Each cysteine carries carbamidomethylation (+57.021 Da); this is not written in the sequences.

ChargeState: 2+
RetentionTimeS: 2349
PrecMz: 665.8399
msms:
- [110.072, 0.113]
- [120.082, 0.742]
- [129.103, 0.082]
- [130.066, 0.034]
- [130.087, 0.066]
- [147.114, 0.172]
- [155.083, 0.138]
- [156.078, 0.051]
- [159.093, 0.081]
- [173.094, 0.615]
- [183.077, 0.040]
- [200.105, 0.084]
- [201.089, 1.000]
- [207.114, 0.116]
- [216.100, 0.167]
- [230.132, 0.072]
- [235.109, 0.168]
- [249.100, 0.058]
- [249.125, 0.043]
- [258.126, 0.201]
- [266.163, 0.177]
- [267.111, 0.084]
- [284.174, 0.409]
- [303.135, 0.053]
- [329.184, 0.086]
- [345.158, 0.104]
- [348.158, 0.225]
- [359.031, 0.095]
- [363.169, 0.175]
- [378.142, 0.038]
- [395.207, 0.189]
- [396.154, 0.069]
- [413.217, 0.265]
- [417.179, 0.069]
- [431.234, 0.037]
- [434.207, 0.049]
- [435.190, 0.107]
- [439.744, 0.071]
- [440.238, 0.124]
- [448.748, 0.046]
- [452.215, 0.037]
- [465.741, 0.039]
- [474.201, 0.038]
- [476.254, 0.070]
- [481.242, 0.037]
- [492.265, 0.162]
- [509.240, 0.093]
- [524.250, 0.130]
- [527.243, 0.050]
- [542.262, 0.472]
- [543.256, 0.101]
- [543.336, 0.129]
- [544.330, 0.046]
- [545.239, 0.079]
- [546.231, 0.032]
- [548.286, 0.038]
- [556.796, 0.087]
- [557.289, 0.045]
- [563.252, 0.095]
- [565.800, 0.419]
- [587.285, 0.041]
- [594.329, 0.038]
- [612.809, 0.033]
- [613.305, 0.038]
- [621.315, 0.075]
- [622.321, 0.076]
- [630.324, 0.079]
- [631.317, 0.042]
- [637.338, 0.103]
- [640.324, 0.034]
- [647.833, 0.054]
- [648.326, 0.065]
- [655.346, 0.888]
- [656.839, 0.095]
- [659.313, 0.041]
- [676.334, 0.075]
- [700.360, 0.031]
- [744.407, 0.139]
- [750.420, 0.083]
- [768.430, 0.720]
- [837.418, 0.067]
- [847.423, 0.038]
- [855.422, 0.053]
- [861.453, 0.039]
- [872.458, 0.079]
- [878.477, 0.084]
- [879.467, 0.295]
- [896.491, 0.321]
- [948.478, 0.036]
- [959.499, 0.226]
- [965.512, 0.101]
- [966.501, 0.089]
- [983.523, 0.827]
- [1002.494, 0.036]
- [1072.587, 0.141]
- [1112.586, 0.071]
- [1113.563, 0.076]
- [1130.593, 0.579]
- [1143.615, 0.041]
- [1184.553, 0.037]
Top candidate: AQ(deam)FSQILEEHK
Confidence: 99%
Other possibilities: n/a
Elemental formula: C59H91N15O20 | Calculated monoisotopic mass: 1329.6565 Da | Error: +6.6 ppm | Intensity explained: 80% | Bond coverage: 10 of 10 | Protein match: SH3 domain-binding protein 5-like (SH3BP5L, Q7L8J4) | Precursor neutral mass: 1329.665 Da | Order taken from the database: none
Interpreted peaks: 110.072 [immonium H] | 120.082 [immonium F] | 129.103 [y1-18] | 130.087 [y1-17] | 147.114 [y1] | 173.094 [a2] | 183.077 [b2-18] | 201.089 [b2] | 207.114 [FS-28 internal] | 216.100 [SQ internal] | 235.109 [FS internal] | 249.100 [EH-18 internal] | 266.163 [y2-18] | 267.111 [EH internal] | 284.174 [y2] | 329.184 [SQI internal] | 345.158 [FSQ-18 internal] | 348.158 [b3] | 363.169 [FSQ internal] | 378.142 [EEH-18 internal] | 395.207 [y3-18] | 396.154 [EEH internal] | 413.217 [y3] | 417.179 [b4-18] | 435.190 [b4] | 439.744 [y7-18(2+)] | 440.238 [y7-17(2+)] | 448.748 [y7(2+)] | 476.254 [FSQI internal] | 492.265 [y8(2+)] | 509.240 [LEEH internal] | 524.250 [y4-18] | 542.262 [y4] | 545.239 [b5-18] | 556.796 [y9-18(2+)] | 557.289 [y9-17(2+)] | 563.252 [b5] | 565.800 [y9(2+)] | 621.315 [y10-18(2+)] | 630.324 [y10(2+)] | 637.338 [y5-18] | 655.346 [y5] | 656.839 [precursor-18(2+)] | 659.313 [b6-17] | 676.334 [b6] | 750.420 [y6-18] | 768.430 [y6] | 878.477 [y7-18] | 879.467 [y7-17] | 896.491 [y7] | 965.512 [y8-18] | 966.501 [y8-17] | 983.523 [y8] | 1112.586 [y9-18] | 1113.563 [y9-17] | 1130.593 [y9]

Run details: In terms of species, the sample is from Homo sapiens. The peptides come from proteins digested with trypsin. Fragmentation was done with HCD.